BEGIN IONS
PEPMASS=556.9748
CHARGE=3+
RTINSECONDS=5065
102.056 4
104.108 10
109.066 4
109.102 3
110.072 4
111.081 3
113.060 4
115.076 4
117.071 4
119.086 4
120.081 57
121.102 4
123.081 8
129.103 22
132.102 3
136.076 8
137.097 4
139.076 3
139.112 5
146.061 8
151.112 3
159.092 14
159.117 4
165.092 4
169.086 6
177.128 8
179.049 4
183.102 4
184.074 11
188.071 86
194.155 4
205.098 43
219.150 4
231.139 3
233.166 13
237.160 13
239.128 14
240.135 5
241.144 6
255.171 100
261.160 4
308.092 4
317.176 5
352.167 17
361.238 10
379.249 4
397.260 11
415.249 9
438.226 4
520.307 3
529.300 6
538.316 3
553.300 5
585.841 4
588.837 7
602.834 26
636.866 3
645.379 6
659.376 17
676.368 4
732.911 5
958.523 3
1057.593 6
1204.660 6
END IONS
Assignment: KESKKEDLVFIFW [0.90]
Molecular formula: C81H121N17O21
Calculated monoisotopic mass: 1667.8923 Da
Error: +6.2 ppm
Explained intensity: 30%
Bond coverage: 5 of 12
Neutral mass: 1667.903 Da
Order not shown by the fragments: K1-L8
Marked peaks: immonium E 102.056, immonium F 120.081, immonium W 159.092, y1+ 205.098, b2-H2O+ 240.135, y2+ 352.167, b9++ 529.300, b10++ 602.834, b11++ 659.376, b12++ 732.911, b8+ 958.523, b9+ 1057.593, b10+ 1204.660

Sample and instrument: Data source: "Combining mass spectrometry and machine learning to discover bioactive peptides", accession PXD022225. Sampled organism(s): Mus musculus. Recorded for this sample: material: brain; strain: C57BL/KS; genotype: Lepr db/+; health: lean control; time: age 15 weeks. Enzyme field: none; sample not digested. The fragmentation method was HCD.